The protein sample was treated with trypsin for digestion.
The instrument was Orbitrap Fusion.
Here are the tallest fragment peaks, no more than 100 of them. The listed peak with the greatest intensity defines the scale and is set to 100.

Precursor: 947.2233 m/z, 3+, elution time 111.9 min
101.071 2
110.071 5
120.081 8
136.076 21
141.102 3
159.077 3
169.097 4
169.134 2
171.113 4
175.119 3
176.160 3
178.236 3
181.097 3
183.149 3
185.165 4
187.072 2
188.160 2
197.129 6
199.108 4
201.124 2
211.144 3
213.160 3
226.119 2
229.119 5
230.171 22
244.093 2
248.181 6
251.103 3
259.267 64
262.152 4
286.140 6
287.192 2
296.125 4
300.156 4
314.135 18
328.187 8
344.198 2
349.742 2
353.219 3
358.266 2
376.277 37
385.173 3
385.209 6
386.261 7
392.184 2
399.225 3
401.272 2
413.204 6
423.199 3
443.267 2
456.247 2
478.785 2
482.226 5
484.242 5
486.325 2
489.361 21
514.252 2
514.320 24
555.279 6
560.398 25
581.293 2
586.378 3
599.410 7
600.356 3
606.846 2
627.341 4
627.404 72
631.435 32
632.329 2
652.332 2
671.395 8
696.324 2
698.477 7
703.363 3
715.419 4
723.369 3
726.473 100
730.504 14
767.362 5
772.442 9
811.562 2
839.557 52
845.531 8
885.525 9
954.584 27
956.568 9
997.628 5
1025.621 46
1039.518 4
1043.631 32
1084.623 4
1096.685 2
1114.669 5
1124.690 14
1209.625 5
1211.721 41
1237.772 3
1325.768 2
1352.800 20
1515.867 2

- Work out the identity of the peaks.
    376.277 y1+ +K(tmt)
  489.361 y2+ +I
  560.398 y3+ +A
  631.435 y4+ +A
  730.504 y5+ +V
  845.531 y6+ +D
  1043.631 y8+ +PT
  1114.669 y9+ +A
  1211.721 y10+ +P
  287.192 b1+ +(tmt)-G
  386.261 b2+ +V
  514.320 b3+ +Q
  627.404 b4+ +L
  726.473 b5+ +V
  839.557 b6+ +L
  954.584 b7+ +D
  1025.621 b8+ +A
  1124.690 b9+ +V
  1237.772 b10+ +L
  1352.800 b11+ +D
  1515.867 b12+ +Y
  358.266 a2+
  486.325 a3+
  599.410 a4+
  698.477 a5+
  811.562 a6+
  997.628 a8+
  141.102 internal PA-CO
  159.077 internal DA-CO
  169.097 internal PA
  171.113 internal AV
  181.097 internal PT-H2O
  183.149 internal LP-CO
  185.165 internal LV-CO
  187.072 internal DA
  199.108 internal PT
  201.124 internal LD-CO
  211.144 internal LP
  213.160 internal LV
  229.119 internal LD
  286.140 internal DAV
  296.125 internal PTD-H2O
  300.156 internal LDA
  314.135 internal PTD
  328.187 internal VLD
  385.173 internal APTD
  392.184 internal LDY
  399.225 internal VLDA
  413.204 internal PTDV
  482.226 internal PAPTD
  484.242 internal PTDVA
  555.279 internal PTDVAA
  581.293 internal PAPTDV
  101.071 imm Q
  136.076 imm Y
  230.171 whole tag

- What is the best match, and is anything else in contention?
  (tmt)-GVQLVLDAVLDYLPAPTDVAAIK(tmt) (99%)